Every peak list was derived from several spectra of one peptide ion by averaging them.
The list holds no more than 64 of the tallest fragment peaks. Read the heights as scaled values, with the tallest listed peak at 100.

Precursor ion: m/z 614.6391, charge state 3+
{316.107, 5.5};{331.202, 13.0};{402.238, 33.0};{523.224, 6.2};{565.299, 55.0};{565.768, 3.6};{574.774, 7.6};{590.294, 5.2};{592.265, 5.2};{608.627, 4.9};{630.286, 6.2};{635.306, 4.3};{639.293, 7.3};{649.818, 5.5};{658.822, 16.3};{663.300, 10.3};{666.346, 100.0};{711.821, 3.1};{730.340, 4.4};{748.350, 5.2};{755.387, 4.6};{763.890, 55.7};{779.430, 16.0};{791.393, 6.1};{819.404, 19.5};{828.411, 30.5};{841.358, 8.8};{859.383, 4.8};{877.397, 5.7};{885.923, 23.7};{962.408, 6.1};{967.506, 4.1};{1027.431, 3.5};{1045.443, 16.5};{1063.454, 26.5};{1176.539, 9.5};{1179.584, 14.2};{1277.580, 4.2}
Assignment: ADEPIHPDSTITYAGVR (confidence 0.99)
Modifications: none
Intensity explained: 89%
Backbone bonds with an ion: 12 of 16
Fragment matches:
{316.107, 5.5} "b3";{331.202, 13.0} "y3";{402.238, 33.0} "y4";{523.224, 6.2} "b10-H2O++";{565.299, 55.0} "y5";{565.768, 3.6} "?";{574.774, 7.6} "?";{590.294, 5.2} "y11++";{592.265, 5.2} "?";{608.627, 4.9} "precursor-H2O+++";{630.286, 6.2} "b12-H2O++";{635.306, 4.3} "a6";{639.293, 7.3} "b12++";{649.818, 5.5} "y12-H2O++";{658.822, 16.3} "y12++";{663.300, 10.3} "b6";{666.346, 100.0} "y6";{711.821, 3.1} "b13-H2O++";{730.340, 4.4} "?";{748.350, 5.2} "?";{755.387, 4.6} "?";{763.890, 55.7} "y14++";{779.430, 16.0} "y7";{791.393, 6.1} "?";{819.404, 19.5} "y15-H2O++";{828.411, 30.5} "y15++";{841.358, 8.8} "?";{859.383, 4.8} "?";{877.397, 5.7} "?";{885.923, 23.7} "y16++";{962.408, 6.1} "b9";{967.506, 4.1} "y9";{1027.431, 3.5} "?";{1045.443, 16.5} "b10-H2O";{1063.454, 26.5} "b10";{1176.539, 9.5} "b11";{1179.584, 14.2} "y11";{1277.580, 4.2} "b12"

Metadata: The sample analysed here came from Zea mays. The fragmentation method was CID.